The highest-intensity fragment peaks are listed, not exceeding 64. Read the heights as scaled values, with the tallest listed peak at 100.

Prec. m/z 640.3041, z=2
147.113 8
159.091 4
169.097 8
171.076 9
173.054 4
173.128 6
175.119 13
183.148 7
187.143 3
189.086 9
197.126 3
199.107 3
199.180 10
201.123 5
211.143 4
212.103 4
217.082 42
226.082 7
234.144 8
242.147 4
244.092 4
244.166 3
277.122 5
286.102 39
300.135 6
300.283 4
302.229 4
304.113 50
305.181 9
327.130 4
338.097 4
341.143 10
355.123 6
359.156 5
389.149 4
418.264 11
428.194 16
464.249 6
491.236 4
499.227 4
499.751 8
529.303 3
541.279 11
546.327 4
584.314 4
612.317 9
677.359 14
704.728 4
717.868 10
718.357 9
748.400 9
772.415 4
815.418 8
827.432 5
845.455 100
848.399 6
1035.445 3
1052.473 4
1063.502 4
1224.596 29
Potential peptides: {"TDSMPAMQLASK": "99%"}
Elemental formula: C52H90N14O19S2 | Calculated monoisotopic mass: 1278.5948 Da | Mass error: -0.9 ppm | Backbone bonds with an ion: 10 of 11 | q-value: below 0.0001 | Species: Homo sapiens
Marked peaks: 147.113 is y1; 169.097 is internal PA; 189.086 is a2; 217.082 is b2; 234.144 is y2; 286.102 is b3-H2O; 300.135 is internal MPA; 304.113 is b3; 305.181 is y3; 418.264 is y4; 428.194 is internal PAMQ; 529.303 is y5-NH3; 541.279 is internal PAMQL; 546.327 is y5; 612.317 is internal PAMQLA; 677.359 is y6; 748.400 is y7; 845.455 is y8

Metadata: The sample derives from Homo sapiens. Recorded for this sample: material: cells; extract: streptavidin pull-down of biotinylated proteins. Proteins were proteolysed with trypsin. The peptides were measured on Q Exactive HF. Charge deconvolution was applied to those fragments whose charge was readable.